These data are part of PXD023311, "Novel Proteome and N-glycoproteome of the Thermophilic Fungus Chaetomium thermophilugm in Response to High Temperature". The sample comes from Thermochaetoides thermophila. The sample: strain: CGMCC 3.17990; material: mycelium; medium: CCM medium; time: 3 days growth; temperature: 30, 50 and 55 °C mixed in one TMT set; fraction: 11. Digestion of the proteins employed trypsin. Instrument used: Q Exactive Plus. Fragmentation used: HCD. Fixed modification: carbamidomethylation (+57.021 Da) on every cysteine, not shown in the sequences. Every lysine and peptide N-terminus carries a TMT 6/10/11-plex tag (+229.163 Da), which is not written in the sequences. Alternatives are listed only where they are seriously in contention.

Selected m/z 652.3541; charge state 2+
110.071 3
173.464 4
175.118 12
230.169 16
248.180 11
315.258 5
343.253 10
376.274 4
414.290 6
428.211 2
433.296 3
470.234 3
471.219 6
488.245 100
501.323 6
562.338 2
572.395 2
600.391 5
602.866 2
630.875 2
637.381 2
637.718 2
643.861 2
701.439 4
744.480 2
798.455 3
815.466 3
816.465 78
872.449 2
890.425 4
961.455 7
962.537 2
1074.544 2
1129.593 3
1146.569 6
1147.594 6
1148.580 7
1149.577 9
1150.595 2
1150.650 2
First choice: LASVTDPSER
Match probability: 99%
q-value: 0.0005; Protein: Uncharacterized protein (CTHT_0012170, G0S132); Observed mass: 1302.694 Da; Order taken from the database: P7-E9
Matched peaks: 175.118 (y1), 230.169 (cleaved tag), 315.258 (a1), 343.253 (b1), 414.290 (b2), 470.234 (y4-H2O), 471.219 (y4-NH3), 488.245 (y4), 501.323 (b3), 572.395 (a4), 600.391 (b4), 701.439 (b5), 798.455 (b6-H2O), 816.465 (b6), 890.425 (y8), 961.455 (y9), 1129.593 (b9)